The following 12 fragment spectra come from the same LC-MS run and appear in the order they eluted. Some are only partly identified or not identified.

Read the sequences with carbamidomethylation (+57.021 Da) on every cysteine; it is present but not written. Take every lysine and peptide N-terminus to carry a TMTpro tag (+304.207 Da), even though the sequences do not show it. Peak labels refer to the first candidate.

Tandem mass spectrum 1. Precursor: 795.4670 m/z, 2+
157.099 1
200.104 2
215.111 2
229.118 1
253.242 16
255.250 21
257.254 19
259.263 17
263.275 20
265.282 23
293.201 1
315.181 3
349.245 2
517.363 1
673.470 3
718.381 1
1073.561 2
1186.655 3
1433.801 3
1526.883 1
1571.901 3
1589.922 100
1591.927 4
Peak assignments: [(215.111, "y2-NH3"), (315.181, "y3-H2O"), (517.363, "b2"), (718.381, "y7"), (1073.561, "y11"), (1186.655, "y12"), (1589.922, "precursor")]
Best candidate: VIGVAQGTQVTGR (prob. 90%)
Precursor neutral mass: 1588.919 Da

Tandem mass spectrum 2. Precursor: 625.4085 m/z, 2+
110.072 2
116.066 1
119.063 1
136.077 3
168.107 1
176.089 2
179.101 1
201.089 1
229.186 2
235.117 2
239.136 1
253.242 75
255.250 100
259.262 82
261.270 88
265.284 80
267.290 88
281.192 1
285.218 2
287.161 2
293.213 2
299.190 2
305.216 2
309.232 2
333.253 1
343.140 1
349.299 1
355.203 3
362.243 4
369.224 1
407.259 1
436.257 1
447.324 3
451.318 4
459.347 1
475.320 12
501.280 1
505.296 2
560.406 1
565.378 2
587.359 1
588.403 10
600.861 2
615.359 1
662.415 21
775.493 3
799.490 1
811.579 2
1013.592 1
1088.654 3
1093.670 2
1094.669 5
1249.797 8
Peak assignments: [(305.216, "intact tag"), (447.324, "a2"), (451.318, "y1"), (475.320, "b2"), (560.406, "a3"), (588.403, "b3"), (662.415, "y4"), (775.493, "y5"), (799.490, "b6")]
Best candidate: GLLPGGK (prob. 45%)
Precursor neutral mass: 1248.802 Da

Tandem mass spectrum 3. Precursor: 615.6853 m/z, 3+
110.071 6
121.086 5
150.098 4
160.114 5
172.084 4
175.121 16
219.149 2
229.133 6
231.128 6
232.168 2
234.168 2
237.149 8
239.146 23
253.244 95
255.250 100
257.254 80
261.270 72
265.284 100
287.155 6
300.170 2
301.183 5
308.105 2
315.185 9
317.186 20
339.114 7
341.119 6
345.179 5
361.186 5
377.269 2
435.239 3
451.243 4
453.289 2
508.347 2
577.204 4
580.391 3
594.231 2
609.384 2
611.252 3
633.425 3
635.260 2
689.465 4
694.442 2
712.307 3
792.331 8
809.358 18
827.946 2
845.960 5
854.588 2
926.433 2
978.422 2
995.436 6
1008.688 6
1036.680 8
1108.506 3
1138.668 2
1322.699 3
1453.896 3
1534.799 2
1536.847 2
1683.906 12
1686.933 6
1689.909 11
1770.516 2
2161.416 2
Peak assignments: [(175.121, "y1"), (594.231, "y4-NH3"), (609.384, "b5-NH3(2+)"), (611.252, "y4"), (712.307, "y5"), (792.331, "y6-NH3"), (809.358, "y6"), (978.422, "y7-NH3"), (995.436, "y7"), (1008.688, "a3"), (1036.680, "b3"), (1108.506, "y8")]
Best candidate: KLWPTCFER (prob. 90%)
Precursor neutral mass: 1844.034 Da

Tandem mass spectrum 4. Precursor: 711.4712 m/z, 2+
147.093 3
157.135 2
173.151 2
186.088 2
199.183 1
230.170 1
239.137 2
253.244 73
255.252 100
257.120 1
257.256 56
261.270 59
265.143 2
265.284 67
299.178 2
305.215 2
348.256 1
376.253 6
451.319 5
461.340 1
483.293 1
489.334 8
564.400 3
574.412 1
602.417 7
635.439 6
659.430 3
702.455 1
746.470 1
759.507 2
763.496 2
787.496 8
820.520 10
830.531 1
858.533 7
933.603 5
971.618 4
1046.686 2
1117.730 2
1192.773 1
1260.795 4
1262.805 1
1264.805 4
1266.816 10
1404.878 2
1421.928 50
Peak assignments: [(305.215, "intact tag"), (348.256, "a1"), (376.253, "b1"), (451.319, "y1"), (461.340, "a2"), (489.334, "b2"), (564.400, "y2"), (602.417, "b3"), (635.439, "y3"), (746.470, "y4-NH3"), (759.507, "a5"), (763.496, "y4"), (787.496, "b5"), (820.520, "y5"), (858.533, "b6"), (933.603, "y6"), (971.618, "b7"), (1046.686, "y7"), (1421.928, "precursor")]
Best candidate: ALLGQALK (prob. 90%)
Precursor neutral mass: 1420.928 Da

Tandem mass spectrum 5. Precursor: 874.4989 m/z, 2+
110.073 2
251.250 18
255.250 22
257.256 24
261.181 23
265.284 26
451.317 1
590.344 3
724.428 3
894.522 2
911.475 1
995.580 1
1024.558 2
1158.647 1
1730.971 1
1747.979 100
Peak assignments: [(451.317, "y1"), (590.344, "b3"), (724.428, "y3"), (911.475, "b6"), (995.580, "y6"), (1024.558, "b7"), (1158.647, "y7"), (1747.979, "precursor")]
Best candidate: GLDYTGISWK (prob. 90%)
Precursor neutral mass: 1746.983 Da

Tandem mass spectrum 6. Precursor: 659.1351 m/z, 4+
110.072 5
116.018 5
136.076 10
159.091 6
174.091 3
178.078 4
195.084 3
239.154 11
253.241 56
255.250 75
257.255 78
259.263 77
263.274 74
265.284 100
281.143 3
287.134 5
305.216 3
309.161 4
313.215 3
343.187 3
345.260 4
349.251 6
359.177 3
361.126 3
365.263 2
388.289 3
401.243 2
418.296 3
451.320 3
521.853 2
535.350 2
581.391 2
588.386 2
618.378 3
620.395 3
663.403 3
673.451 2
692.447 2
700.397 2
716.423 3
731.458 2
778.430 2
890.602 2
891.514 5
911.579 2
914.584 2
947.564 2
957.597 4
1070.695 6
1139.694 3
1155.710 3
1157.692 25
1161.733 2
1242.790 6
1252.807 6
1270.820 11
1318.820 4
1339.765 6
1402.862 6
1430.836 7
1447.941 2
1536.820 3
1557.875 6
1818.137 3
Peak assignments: [(136.076, "immonium Y"), (305.216, "intact tag"), (451.320, "y1"), (663.403, "y3"), (778.430, "y4"), (891.514, "y5"), (957.597, "b3"), (1070.695, "b4"), (1139.694, "b5-H2O"), (1252.807, "b6-H2O"), (1270.820, "b6"), (1430.836, "b7")]
Best candidate: KYGISLCQAILDET(-18.01)K (prob. 15%); or KYGISLCQAILD(-18.01)ETK (prob. 10%); or KYGISLCQAILDE(-18.01)TK (prob. 10%)
Precursor neutral mass: 2632.511 Da

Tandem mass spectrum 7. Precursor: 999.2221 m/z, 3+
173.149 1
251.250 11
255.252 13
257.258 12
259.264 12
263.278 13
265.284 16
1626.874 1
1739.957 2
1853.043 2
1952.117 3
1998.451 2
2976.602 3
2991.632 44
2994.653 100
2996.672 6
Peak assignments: [(1626.874, "b9"), (1739.957, "b10"), (1853.043, "b11"), (1952.117, "b12")]
Best candidate: ADFDNKPMVLLVGQYSTGK (prob. 60%)
Precursor neutral mass: 2994.644 Da

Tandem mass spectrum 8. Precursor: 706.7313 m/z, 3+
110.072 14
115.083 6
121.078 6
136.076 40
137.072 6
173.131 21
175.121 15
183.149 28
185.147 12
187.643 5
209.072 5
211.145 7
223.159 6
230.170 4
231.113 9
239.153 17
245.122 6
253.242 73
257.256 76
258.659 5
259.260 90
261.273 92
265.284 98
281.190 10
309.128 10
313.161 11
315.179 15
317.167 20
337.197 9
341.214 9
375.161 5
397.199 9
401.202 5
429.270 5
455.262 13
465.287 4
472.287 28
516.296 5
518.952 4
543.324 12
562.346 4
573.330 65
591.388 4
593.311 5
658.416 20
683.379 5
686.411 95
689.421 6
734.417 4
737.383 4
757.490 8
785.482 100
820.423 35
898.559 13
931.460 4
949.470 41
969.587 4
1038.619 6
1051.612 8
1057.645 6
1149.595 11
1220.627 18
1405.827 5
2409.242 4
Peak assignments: [(136.076, "immonium Y"), (175.121, "y1"), (245.122, "y2-NH3"), (401.202, "int. ASLE"), (455.262, "y4-NH3"), (472.287, "y4"), (543.324, "y5"), (573.330, "b3"), (658.416, "a4"), (686.411, "b4"), (757.490, "a5"), (785.482, "b5"), (820.423, "y7"), (898.559, "b6"), (931.460, "y8-H2O"), (949.470, "y8"), (969.587, "b7"), (1038.619, "b8-H2O"), (1149.595, "y10"), (1220.627, "y11")]
Best candidate: PNGLVIASLENYAPLSR (prob. 99%)
Precursor neutral mass: 2117.172 Da

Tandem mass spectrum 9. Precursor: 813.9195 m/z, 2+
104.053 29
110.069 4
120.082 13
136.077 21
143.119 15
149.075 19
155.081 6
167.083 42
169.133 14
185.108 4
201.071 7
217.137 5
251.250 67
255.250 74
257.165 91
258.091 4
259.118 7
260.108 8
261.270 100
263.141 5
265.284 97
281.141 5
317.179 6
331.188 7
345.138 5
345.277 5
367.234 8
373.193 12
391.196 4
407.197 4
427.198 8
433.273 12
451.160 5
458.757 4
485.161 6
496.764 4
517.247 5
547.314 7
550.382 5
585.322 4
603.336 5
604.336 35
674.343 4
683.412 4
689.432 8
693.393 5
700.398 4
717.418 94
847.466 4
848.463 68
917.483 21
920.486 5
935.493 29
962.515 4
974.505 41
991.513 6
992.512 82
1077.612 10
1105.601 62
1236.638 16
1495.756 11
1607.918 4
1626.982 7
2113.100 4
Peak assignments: [(104.053, "immonium M"), (260.108, "int. MQ"), (263.141, "y2"), (391.196, "y3"), (433.273, "b1"), (547.314, "b2"), (604.336, "b3"), (700.398, "b4-NH3"), (717.418, "b4"), (848.463, "b5"), (917.483, "b6-H2O"), (935.493, "b6"), (974.505, "b7-H2O"), (992.512, "b7"), (1105.601, "b8"), (1236.638, "b9"), (1495.756, "b11")]
Best candidate: QNGLMSGLMQML (prob. 99%)
Precursor neutral mass: 1625.824 Da

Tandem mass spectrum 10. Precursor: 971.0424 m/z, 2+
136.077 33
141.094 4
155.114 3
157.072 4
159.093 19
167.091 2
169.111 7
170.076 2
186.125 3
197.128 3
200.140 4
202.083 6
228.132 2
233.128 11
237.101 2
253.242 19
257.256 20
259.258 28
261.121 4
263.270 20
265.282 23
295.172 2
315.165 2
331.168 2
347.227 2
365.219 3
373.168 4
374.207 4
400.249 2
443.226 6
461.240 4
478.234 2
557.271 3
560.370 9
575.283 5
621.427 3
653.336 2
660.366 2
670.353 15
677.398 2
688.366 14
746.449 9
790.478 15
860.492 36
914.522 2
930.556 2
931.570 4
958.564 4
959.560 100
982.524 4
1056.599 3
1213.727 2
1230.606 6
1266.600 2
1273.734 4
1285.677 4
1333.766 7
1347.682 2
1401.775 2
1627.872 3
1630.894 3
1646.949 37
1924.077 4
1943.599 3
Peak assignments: [(136.077, "immonium Y"), (159.093, "immonium W"), (197.128, "int. VP"), (200.140, "int. NI-CO"), (202.083, "int. SN"), (228.132, "int. NI"), (233.128, "int. PY-CO"), (261.121, "int. PY"), (315.165, "int. ISN"), (374.207, "int. PYI"), (461.240, "int. PYIS"), (560.370, "b3"), (575.283, "int. PYISN"), (688.366, "int. PYISNI"), (746.449, "b4"), (860.492, "b5"), (931.570, "a6"), (959.560, "b6"), (982.524, "y8"), (1401.775, "b10-H2O")]
Best candidate: VGVWNVPYISNIYL (prob. 80%)
Precursor neutral mass: 1940.070 Da

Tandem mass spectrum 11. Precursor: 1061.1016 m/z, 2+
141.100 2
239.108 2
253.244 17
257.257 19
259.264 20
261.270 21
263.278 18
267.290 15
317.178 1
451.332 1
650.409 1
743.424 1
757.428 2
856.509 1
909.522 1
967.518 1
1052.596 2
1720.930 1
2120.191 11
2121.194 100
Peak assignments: [(743.424, "y3"), (856.509, "y4"), (967.518, "b6"), (1052.596, "precursor-NH3(2+)"), (2121.194, "precursor")]
Best candidate: TLMSMVANLLYEK (prob. 85%)
Precursor neutral mass: 2120.189 Da

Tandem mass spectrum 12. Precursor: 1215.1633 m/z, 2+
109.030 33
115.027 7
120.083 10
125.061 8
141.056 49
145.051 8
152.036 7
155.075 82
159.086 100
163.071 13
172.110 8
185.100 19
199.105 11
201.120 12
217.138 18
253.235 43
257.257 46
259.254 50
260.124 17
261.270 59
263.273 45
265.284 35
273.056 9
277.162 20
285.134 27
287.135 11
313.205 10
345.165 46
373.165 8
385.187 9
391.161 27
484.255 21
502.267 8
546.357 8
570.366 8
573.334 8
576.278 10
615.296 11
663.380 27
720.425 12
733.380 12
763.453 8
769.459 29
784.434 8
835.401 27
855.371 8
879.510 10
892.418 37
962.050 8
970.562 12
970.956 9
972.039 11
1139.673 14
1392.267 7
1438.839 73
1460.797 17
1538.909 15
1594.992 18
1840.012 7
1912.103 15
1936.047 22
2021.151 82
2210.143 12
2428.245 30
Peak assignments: [(120.083, "immonium F"), (163.071, "y2"), (260.124, "y3"), (391.161, "y4"), (546.357, "b2"), (835.401, "y8"), (892.418, "y9"), (1139.673, "b8"), (1438.839, "b10"), (2021.151, "b16-H2O")]
Best candidate: LQQSPPLAWLVGPFTVMPSG (prob. 90%)
Precursor neutral mass: 2428.312 Da

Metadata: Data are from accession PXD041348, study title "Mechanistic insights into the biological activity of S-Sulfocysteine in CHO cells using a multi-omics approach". Origin (species): Cricetulus griseus. Enzymatic digestion was performed using trypsin. The instrument in this experiment was timsTOF Pro.